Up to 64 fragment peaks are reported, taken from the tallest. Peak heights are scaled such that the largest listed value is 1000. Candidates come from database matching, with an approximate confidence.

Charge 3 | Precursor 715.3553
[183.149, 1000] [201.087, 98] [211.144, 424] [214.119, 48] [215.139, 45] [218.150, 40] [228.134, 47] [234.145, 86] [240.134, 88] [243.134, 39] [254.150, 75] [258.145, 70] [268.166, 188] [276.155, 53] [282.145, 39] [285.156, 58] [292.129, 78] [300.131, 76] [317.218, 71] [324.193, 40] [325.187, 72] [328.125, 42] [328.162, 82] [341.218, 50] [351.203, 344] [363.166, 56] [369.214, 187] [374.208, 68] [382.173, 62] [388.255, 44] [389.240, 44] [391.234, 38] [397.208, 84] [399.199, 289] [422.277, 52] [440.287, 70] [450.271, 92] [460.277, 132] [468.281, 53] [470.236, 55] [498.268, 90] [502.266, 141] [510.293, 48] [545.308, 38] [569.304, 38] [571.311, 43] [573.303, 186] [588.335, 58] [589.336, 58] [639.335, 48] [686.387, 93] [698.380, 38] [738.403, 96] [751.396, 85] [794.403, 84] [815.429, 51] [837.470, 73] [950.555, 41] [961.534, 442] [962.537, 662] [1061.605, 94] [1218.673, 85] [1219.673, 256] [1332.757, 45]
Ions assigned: y2 = 234.145; y3 = 397.208; y4 = 510.293; y5 = 639.335; y6 = 738.403; y7 = 837.470; y8 = 950.555; y13 2+ = 794.403; b2 = 201.087; b3-H2O = 282.145
Putative peptide: EAVQEPFNEQLVVELYSK and a sodium ion in place of a proton (+21.982 Da), position not fixed by the fragments
Confidence in the match: toss-up

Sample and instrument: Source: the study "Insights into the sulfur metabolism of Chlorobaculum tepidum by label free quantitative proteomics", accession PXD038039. Origin (species): Chlorobaculum tepidum TLS. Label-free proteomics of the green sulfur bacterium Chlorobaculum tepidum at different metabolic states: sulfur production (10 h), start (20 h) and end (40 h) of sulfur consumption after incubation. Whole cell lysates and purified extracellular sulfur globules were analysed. Conditions of this sample: material: whole cell lysate; time: 40 hours post incubation. Digestion: trypsin. Fragmentation type: HCD.